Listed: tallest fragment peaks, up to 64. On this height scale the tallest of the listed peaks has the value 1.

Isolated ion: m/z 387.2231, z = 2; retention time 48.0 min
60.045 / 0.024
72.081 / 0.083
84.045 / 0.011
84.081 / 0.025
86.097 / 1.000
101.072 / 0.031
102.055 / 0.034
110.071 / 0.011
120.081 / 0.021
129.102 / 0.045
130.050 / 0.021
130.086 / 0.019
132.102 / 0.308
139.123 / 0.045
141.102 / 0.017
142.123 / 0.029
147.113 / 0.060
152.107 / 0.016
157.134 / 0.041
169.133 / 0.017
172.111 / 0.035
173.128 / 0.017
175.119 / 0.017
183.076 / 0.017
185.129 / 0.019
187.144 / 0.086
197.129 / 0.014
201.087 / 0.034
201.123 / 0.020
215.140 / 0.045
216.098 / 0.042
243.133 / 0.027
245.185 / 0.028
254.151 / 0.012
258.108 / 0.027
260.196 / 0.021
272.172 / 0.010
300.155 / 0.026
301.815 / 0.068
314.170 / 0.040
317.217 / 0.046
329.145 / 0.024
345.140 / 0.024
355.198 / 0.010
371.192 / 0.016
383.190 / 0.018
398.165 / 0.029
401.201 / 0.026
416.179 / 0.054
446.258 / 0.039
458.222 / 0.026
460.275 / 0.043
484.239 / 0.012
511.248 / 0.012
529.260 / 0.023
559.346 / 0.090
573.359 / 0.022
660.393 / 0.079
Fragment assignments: y1 +K at 147.113; y2 +I at 260.196; y4 +EA at 460.275; y5 +L at 573.359; b1 +(+42.01)-S at 130.050; b2 +A at 201.087; b3 +L at 314.170; y1-H2O at 129.102; y1-NH3 at 130.086; b2-H2O at 183.076; a1 at 102.055; int(AL-CO) at 157.134; int(AL) at 185.129; int(LE-CO) at 215.140; int(LE) at 243.133; imm(S) at 60.045; imm(E-H2O) at 84.045; imm(K-NH3) at 84.081; imm(L/I) at 86.097
Possible peptides:
- (+42.01)-SALEAIK, very high
Mods: acetylation on the N-terminus | Elemental formula: C34H60N8O12 | Theoretical neutral mass: 772.4331 Da | Precursor mass error: -1.8 ppm | Backbone bonds with an ion: 5 of 6 | Taxon: Sordaria macrospora | Neutral mass: 772.432 Da | Order not shown by the fragments: E4-A5

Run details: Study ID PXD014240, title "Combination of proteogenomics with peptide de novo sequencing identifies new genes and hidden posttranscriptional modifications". Taxon: Sordaria macrospora. The sample: strain: R19027 (wild type); genotype: wild type; genome: PRJNA391581; material: mycelium; time: 7 days; medium: BMM liquid medium; method: trypsin digestion, pH 8. The proteins were cleaved with trypsin.